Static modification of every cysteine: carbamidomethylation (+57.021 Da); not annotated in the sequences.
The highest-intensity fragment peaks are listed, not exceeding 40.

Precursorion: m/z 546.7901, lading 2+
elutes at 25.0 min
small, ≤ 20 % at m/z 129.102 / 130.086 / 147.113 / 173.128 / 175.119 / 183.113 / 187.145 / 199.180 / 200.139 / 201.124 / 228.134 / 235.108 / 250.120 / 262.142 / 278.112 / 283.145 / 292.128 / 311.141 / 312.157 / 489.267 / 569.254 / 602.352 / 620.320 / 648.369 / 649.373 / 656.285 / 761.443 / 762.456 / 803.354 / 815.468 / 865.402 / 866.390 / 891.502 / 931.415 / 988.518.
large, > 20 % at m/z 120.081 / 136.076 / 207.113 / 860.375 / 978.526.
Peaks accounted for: 147.113 (y1 +K), 262.142 (y2 +D), 489.267 (y4 +NI), 602.352 (y5 +I), 815.468 (y7 +NV), 978.526 (y8 +Y), 278.112 (b2 +NY), 129.102 (y1-H2O), 130.086 (y1-NH3), 250.120 (a2), 136.076 (imm Y)
Putative peptide: NYNVINIDK (99%)
Calculated mass: 1091.5611 Da
Share of listed intensity explained: 39%
Precursor neutral mass: 1091.566 Da
Residues whose order the peaks leave open: N3-V4, N6-I7

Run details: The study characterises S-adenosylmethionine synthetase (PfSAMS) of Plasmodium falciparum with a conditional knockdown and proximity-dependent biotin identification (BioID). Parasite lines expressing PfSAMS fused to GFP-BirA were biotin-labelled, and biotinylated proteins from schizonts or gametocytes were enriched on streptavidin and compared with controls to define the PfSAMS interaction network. Experimental condition: organism: Plasmodium falciparum; strain: NF54; extract: streptavidin pull-down of biotinylated proteins; method: nanoLC-MS/MS Orbitrap Exploris 480 DDA positive mode. Digest: trypsin. Fragmentation was carried out by HCD.